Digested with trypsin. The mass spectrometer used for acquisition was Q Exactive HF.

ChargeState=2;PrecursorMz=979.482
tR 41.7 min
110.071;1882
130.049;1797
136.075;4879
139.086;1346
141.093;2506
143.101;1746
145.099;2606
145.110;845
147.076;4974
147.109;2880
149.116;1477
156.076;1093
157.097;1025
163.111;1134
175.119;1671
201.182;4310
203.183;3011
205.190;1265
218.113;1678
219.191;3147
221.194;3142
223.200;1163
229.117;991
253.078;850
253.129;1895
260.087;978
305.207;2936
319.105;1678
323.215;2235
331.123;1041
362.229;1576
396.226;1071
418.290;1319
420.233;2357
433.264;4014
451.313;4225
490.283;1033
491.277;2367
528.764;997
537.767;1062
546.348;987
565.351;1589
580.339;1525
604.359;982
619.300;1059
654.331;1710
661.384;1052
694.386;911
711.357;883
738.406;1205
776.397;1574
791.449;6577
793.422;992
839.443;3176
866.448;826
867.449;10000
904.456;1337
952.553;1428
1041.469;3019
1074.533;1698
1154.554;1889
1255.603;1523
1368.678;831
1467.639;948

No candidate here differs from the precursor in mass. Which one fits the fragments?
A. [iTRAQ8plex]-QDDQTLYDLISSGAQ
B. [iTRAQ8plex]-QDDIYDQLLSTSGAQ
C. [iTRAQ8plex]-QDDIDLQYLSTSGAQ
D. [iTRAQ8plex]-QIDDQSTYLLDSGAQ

D
Series b and y, matched ions: 3 for A, 5 for B, 4 for C and 9 for D.

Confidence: high, 99%
Annotated peaks:
mz,ion
147.08,y(1)
218.11,y(2)
433.26,b(1)
546.35,b(2)
661.38,b(3)
776.40,b(4)
904.46,b(5)
1255.60,b(8)
1368.68,b(9)
130.05,y(1)-NH3
1074.53,b(7)-H2O
331.12,int. DQS
491.28,int. TYLL
136.08,imm. Y
305.21,intact tag